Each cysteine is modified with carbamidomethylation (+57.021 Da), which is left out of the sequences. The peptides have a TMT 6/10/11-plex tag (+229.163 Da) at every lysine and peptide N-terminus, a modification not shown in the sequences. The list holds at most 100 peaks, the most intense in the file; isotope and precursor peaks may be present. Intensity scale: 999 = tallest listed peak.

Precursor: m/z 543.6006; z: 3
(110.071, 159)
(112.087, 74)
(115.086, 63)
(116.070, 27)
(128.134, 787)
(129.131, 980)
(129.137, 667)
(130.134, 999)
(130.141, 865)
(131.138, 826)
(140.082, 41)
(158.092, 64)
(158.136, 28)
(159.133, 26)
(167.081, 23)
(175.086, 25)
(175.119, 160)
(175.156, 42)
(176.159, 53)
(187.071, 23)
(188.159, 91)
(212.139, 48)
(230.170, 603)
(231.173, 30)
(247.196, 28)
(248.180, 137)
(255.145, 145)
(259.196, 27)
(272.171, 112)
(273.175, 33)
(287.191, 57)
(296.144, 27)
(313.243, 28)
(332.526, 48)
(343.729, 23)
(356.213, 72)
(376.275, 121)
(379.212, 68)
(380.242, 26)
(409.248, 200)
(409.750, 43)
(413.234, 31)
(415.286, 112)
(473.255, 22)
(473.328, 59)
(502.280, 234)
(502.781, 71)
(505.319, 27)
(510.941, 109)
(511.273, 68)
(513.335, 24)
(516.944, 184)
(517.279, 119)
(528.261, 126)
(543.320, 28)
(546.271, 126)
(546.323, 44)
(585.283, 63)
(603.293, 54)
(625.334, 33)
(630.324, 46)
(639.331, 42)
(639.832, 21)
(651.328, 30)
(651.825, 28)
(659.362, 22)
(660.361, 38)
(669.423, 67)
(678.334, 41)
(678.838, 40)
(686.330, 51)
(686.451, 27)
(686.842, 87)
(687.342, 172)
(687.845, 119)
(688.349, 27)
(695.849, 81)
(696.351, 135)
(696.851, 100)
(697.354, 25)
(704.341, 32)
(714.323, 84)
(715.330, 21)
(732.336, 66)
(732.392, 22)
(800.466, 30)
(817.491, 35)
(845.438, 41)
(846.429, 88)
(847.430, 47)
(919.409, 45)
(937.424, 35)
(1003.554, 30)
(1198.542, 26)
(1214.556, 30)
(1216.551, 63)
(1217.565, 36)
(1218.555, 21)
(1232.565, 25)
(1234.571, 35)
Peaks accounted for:
175.119 y1
272.171 y2
686.451 y4
343.729 y4²⁺
817.491 y5
409.248 y5²⁺
1003.554 y7
502.280 y7²⁺
287.191 b1
158.092 y1-NH3
255.145 y2-NH3
669.423 y4-NH3
800.466 y5-NH3
356.213 b2-H3PO4
413.234 b3-H3PO4
528.261 b4-H3PO4
585.283 b5-H3PO4
714.323 b6-H3PO4
630.324 b9-H3PO4²⁺
259.196 a1
510.941 precursor-H3PO4³⁺
546.323 int MGK
112.087 immonium R-NH3
230.170 whole tag
128.134 reporter
129.131 reporter
129.137 reporter
130.134 reporter
130.141 reporter
131.138 reporter
231.173 whole tag+i
273.175 y2+i
409.750 y5²⁺+i
502.781 y7²⁺+i
511.273 precursor-H3PO4³⁺+i
715.330 b6-H3PO4+i
Match: GS(+79.97)GDGEMGKPR, 0.99
Modified residues: phosphorylation on S2 | Monoisotopic mass: 1627.7795 Da | Precursor error: +0.3 ppm | Explained intensity: 69% | Bonds covered: 6 of 10 | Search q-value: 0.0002 | Source protein: GDP-mannose 4,6 dehydratase (GMDS, O60547) | Order not fixed by the main ion series: S2-D4, G5-E6, G8-K9

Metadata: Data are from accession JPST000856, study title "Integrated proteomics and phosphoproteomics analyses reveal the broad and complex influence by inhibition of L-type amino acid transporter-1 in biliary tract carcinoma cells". The biological source of the sample is Homo sapiens. The peptides result from digestion with trypsin. Mass spectrometer: Q Exactive.